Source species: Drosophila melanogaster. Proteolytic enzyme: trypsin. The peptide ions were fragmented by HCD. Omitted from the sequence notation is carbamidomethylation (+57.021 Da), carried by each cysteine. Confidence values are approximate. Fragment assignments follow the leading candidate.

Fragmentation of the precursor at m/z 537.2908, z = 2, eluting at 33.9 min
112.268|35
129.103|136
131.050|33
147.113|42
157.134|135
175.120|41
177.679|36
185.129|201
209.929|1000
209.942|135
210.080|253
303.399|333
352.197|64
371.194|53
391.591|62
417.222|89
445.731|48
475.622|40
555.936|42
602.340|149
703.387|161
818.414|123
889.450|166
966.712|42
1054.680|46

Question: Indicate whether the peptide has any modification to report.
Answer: No, nothing to report.

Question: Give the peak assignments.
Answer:
ion	m/z
a2	157.134
y1	175.120
b2	185.129
y7²⁺	352.197
b4	371.194
y4	417.222
y6	602.340
y7	703.387
y8	818.414
y9	889.450

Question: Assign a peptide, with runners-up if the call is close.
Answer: LAADTGKGGQR
Estimated probability: 99%

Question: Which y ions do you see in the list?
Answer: y1, y4, y6, y7, y8 and y9.

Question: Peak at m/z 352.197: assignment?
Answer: m/z 352.197 is y7²⁺: the last 7 residues (TGKGGQR), charge 2+.